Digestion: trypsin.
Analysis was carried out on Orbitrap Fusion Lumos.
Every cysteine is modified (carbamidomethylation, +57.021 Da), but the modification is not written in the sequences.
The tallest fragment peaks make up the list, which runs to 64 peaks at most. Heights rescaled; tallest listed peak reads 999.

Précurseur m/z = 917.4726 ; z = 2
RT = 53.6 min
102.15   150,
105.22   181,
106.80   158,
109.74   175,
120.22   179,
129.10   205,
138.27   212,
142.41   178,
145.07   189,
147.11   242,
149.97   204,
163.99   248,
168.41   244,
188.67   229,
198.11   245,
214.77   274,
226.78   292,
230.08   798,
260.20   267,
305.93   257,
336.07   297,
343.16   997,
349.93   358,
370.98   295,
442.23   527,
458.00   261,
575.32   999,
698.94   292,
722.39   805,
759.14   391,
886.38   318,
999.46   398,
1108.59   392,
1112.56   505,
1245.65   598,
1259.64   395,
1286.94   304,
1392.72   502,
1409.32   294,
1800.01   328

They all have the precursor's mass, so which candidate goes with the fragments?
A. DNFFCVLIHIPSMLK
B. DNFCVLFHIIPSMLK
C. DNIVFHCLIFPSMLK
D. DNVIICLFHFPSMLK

Choice C (DNIVFHCLIFPSMLK). b and y ions with a match: 5 for A, 5 for B, 13 for C and 9 for D.

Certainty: 99%
Assignments: 129.10 -> y1-H2O | 147.11 -> y1 | 230.08 -> b2 | 260.20 -> y2 | 343.16 -> b3 | 442.23 -> b4 | 575.32 -> y5 | 722.39 -> y6 | 886.38 -> b7 | 999.46 -> b8 | 1108.59 -> y9 | 1112.56 -> b9 | 1245.65 -> y10 | 1392.72 -> y11